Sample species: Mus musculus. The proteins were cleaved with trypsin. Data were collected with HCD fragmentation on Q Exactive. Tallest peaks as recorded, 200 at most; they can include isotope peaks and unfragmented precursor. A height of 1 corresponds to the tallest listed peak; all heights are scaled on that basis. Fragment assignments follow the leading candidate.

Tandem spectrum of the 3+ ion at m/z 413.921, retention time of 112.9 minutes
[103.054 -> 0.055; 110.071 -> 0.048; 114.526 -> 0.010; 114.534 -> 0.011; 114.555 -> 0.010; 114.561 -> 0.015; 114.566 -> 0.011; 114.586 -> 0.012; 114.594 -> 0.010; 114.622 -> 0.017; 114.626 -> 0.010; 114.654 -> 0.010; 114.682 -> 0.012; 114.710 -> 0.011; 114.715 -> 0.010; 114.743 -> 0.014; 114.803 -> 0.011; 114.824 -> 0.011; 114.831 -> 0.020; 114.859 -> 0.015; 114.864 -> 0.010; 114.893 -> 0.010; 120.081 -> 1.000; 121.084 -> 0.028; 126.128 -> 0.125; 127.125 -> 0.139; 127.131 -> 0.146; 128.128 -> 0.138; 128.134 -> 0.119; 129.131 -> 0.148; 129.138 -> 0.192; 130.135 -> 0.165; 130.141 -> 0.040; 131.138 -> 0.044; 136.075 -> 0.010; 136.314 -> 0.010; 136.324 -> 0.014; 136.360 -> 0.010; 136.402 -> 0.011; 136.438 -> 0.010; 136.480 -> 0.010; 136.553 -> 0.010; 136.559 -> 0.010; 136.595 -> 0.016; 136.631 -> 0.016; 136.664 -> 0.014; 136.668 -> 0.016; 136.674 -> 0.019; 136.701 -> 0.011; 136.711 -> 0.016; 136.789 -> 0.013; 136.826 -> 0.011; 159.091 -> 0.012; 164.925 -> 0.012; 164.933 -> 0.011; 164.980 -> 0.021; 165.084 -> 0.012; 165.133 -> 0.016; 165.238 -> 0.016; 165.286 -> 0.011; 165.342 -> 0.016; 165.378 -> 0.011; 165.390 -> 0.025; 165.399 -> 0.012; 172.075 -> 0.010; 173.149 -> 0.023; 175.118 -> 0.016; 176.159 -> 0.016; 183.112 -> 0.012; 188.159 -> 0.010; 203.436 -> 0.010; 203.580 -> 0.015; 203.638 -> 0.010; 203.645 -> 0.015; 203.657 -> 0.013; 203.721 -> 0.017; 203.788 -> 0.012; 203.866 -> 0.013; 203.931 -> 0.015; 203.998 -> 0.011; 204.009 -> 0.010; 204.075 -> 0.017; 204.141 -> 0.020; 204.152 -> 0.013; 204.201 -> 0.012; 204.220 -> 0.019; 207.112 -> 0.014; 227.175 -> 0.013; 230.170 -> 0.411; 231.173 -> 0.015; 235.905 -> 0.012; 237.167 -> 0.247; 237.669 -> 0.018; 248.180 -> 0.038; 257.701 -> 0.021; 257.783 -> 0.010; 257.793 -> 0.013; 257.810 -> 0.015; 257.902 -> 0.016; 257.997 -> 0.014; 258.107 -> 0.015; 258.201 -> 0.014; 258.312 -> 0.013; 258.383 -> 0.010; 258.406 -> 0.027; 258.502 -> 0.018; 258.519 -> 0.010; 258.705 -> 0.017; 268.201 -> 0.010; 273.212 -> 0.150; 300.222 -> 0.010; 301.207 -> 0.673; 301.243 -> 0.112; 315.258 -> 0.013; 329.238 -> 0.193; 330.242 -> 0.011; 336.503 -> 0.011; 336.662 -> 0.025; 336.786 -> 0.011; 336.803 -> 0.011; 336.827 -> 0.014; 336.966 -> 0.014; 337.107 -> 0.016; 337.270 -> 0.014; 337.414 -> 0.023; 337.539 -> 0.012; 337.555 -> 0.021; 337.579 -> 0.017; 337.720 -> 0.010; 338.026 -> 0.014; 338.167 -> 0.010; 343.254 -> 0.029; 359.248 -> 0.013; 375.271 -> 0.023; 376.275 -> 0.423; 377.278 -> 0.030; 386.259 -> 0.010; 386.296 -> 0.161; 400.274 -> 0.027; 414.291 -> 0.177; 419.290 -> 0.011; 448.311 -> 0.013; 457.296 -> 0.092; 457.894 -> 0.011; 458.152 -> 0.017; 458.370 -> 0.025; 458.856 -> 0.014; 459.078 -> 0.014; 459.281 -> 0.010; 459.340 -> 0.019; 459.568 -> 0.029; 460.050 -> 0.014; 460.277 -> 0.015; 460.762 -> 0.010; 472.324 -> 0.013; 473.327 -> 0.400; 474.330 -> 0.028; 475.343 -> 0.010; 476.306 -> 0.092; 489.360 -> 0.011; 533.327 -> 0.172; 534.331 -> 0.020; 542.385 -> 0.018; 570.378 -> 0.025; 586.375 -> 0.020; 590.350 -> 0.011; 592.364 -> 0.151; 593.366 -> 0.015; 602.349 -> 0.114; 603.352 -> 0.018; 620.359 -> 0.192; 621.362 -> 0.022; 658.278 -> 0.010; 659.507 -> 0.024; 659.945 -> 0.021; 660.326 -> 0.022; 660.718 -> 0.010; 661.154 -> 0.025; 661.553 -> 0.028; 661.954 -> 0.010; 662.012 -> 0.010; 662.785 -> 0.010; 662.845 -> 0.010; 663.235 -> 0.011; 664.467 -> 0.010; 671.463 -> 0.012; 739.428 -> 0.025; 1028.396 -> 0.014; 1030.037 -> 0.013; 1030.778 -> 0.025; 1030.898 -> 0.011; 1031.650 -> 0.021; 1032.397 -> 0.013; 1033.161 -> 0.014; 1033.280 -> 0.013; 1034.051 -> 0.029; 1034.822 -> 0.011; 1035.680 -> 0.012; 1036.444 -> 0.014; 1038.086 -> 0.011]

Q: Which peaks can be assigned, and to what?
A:
ion	m/z
imm. F	120.08
y1+	376.28
whole tag	230.17
y2+	473.33
y2++	237.17
b1+	329.24
reporter ion	129.14
b4+	620.36
b3+	533.33
reporter ion	130.14
a4+	592.36
reporter ion	129.13
reporter ion	127.13
reporter ion	127.13
reporter ion	128.13
reporter ion	126.13
reporter ion	128.13
b4-H2O+	602.35
a1+	301.24
b2+	476.31
reporter ion	131.14
reporter ion	130.14
y1+ isotope	377.28
y2+ isotope	474.33
imm. F isotope	121.08
b4+ isotope	621.36
b3+ isotope	534.33
b4-H2O+ isotope	603.35
y2++ isotope	237.67
whole tag isotope	231.17
a4+ isotope	593.37
a2+	448.31
y1-NH3+	359.25
b1+ isotope	330.24

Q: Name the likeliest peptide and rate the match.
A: [TMT6plex]-VFGSFPK[TMT6plex]
P(correct): 0.95